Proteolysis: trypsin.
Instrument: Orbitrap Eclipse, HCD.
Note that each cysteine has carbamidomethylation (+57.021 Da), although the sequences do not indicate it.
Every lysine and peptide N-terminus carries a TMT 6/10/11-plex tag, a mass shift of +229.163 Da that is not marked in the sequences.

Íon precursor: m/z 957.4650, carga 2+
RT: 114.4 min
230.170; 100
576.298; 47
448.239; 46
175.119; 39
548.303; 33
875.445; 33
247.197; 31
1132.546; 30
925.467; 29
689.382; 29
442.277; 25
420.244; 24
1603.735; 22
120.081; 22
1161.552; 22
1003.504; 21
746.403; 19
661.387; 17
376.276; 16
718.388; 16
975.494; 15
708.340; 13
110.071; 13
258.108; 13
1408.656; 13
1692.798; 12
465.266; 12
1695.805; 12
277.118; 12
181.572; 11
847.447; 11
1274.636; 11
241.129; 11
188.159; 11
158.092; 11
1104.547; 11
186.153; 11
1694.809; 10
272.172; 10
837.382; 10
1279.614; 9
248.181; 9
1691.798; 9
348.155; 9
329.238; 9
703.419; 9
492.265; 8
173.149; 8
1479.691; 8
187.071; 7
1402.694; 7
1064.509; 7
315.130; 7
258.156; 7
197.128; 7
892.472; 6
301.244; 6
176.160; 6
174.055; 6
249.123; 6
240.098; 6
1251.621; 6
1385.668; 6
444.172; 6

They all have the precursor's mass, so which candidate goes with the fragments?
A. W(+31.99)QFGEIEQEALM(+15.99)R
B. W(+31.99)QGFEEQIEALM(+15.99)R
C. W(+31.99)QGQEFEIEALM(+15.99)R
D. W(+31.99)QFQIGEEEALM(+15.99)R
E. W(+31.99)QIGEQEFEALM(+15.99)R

Candidate E: W(+31.99)QIGEQEFEALM(+15.99)R. b and y ions with a match: 6 for A, 6 for B, 6 for C, 6 for D and 11 for E.

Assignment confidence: fairly high
Ions assigned: 120.08 immonium F | 158.09 y1-NH3 | 175.12 y1 | 230.17 cleaved tag | 258.16 y2-CH4SO | 315.13 internal-GEQ | 348.16 internal-FEA | 420.24 a1 | 442.28 y4-CH4SO | 444.17 internal-GEQE | 448.24 b1 | 548.30 a2 | 576.30 b2 | 661.39 a3 | 689.38 b3 | 718.39 y6-CH4SO | 746.40 b4 | 847.45 a5 | 875.45 b5 | 925.47 parent-CH4SO++ | 975.49 y8-CH4SO | 1003.50 b6 | 1104.55 a7 | 1132.55 b7 | 1161.55 y10-CH4SO | 1251.62 a8 | 1274.64 y11-CH4SO | 1279.61 b8 | 1402.69 y12-CH4SO | 1408.66 b9 | 1479.69 b10